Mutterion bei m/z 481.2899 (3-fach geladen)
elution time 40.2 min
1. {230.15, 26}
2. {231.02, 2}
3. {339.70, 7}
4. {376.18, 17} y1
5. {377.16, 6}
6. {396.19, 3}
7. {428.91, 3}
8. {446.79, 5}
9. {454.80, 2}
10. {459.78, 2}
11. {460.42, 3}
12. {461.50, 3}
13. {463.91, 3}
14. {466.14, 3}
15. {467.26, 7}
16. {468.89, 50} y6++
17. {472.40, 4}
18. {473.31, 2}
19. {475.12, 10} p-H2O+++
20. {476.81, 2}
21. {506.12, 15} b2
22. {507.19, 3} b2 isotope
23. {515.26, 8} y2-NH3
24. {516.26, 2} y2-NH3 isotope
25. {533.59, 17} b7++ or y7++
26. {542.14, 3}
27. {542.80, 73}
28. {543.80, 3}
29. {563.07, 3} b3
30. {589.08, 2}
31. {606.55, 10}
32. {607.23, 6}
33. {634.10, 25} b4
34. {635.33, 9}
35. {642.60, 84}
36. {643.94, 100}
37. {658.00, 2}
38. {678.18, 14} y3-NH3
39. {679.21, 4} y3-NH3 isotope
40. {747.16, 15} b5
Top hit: (tmt)-FEGAIYRK(tmt)
Posterior probability: 98%
Formula: C62[13C]8H110N14[15N]2O16 | Error: -1.1 ppm | Intensity explained: 33% | Bonds covered: 5 of 7 | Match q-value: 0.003 | Source protein: Trifunctional purine biosynthetic protein adenosine-3 (Gart, Q64737) | Species: Mus musculus | Neutral mass: 1440.848 Da

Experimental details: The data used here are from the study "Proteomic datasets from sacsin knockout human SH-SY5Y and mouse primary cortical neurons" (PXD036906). The sample is from Mus musculus. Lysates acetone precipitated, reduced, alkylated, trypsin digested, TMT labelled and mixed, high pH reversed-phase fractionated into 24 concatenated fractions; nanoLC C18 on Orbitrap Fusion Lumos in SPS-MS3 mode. The peptides result from digestion with trypsin. The method of fragmentation was CID. Fragments were measured at unit resolution, so match them within 0.5 m/z.